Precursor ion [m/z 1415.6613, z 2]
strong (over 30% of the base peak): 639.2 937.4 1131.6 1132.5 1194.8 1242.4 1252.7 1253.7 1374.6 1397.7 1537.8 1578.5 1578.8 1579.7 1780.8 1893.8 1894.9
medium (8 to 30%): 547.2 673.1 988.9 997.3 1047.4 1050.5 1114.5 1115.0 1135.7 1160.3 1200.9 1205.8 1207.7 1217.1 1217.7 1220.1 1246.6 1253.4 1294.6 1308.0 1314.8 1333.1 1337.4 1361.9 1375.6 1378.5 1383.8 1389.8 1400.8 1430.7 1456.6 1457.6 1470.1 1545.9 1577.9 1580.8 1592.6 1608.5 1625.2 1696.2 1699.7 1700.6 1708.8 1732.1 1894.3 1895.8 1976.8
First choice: [TMTpro]-EIPENLMDQYNEINAISTAC[Carbamidomethyl]SN (prob. 0.85)
Modified residues: a TMTpro tag on the N-terminus and carbamidomethylation on C20; Formula: C112[13C]7H189N29[15N]2O44S2; Monoisotopic mass: 2829.3122 Da; Precursor mass error: -1.5 ppm; Share of listed intensity explained: 30%; Bonds covered: 8 of 21; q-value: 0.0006; Protein: Aminopeptidase (ANPEP, F6VKN1); Organism: Macaca mulatta; Observed mass: 2829.308 Da; Specificity: one end was not made by the enzyme
Explained peaks:
mz,ion
1893.8,b13
639.2,y6
937.4,y9
1131.6,b7
1374.6,b9
1537.8,b10
1132.5,b7 isotope
1780.8,b12
1114.5,b7-NH3
547.2,b2
1456.6,y13
1699.7,y15
1457.6,y13 isotope
1050.5,y10
1700.6,y15 isotope
1375.6,b9 isotope
1246.6,b8

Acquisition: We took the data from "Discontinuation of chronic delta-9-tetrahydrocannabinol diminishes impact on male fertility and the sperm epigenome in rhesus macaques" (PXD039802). Sample from Macaca mulatta. Conditions of this sample: run type: fraction series; material: seminal fluid; mixed conditions: pre-THC, moderate THC, heavy THC and post-discontinuation samples plus pooled reference. Enzyme: trypsin. What were the spectra measured on? Orbitrap Fusion. Fragment m/z values are accurate only to about 0.5.